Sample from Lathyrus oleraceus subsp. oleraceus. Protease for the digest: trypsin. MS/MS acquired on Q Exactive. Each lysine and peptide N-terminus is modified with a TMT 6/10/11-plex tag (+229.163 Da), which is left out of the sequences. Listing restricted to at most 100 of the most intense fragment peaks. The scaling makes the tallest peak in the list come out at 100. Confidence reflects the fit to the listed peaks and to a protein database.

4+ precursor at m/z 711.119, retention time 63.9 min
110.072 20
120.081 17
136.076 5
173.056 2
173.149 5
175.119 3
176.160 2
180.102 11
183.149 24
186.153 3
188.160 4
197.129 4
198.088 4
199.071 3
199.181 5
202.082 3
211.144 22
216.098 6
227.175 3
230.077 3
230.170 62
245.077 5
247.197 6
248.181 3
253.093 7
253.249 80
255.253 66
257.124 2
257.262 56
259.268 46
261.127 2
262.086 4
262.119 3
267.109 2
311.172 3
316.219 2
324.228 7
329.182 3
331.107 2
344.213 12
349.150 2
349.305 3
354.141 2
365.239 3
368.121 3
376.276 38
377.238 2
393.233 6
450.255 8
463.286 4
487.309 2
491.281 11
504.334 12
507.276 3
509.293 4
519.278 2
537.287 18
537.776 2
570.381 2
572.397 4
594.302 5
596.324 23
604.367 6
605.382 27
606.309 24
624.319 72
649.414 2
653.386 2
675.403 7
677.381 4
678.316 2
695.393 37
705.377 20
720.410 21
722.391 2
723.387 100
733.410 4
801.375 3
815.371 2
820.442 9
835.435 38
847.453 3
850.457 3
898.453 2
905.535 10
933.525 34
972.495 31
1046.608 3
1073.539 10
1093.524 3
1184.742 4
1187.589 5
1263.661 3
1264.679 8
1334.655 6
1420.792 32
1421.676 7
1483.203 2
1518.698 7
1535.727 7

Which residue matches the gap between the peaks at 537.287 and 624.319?
A gap of 87.032 fits serine (S), residue mass 87.032.

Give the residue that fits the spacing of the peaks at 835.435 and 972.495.
The difference is 137.060, which corresponds to histidine (H), residue mass 137.059.

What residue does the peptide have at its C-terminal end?
Lysine, K.

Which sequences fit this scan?
YGSSVPLLLM(+15.99)NSFNTHDDTQK (99%)

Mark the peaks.
| m/z | ion |
|---|---|
| 376.276 | y1 |
| 504.334 | y2 |
| 605.382 | y3 |
| 720.410 | y4 |
| 835.435 | y5 |
| 972.495 | y6 |
| 1073.539 | y7 |
| 1187.589 | y8 |
| 594.302 | y8^2 |
| 1334.655 | y9 |
| 1421.676 | y10 |
| 1535.727 | y11 |
| 393.233 | b1 |
| 450.255 | b2 |
| 537.287 | b3 |
| 624.319 | b4 |
| 723.387 | b5 |
| 820.442 | b6 |
| 933.525 | b7 |
| 1046.608 | b8 |
| 487.309 | y2-NH3 |
| 1518.698 | y11-NH3 |
| 519.278 | b3-H2O |
| 606.309 | b4-H2O |
| 705.377 | b5-H2O |
| 365.239 | a1 |
| 509.293 | a3 |
| 596.324 | a4 |
| 695.393 | a5 |
| 905.535 | a7 |
| 183.149 | internal PL-CO |
| 197.129 | internal VP |
| 198.088 | internal NT-H2O |
| 199.181 | internal LL-CO |
| 202.082 | internal NS |
| 211.144 | internal PL |
| 216.098 | internal NT |
| 227.175 | internal LL |
| 253.093 | internal HD |
| 261.127 | internal LM(+15.99) |
| 262.086 | internal M(+15.99)N |
| 262.119 | internal FN |
| 324.228 | internal PLL |
| 349.150 | internal NSF |
| 354.141 | internal THD |
| 368.121 | internal HDD |
| 110.072 | Imm-H |
| 120.081 | Imm-F |
| 136.076 | Imm-Y |
| 230.170 | intact tag |

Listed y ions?
y1, y2, y3, y4, y5, y6, y7, y8, y9, y10 and y11.

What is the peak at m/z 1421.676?
m/z 1421.676 is labelled y10, which refers to the last 10 residues (SFNTHDDTQK), charge 1+.

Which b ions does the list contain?
b1, b2, b3, b4, b5, b6, b7 and b8.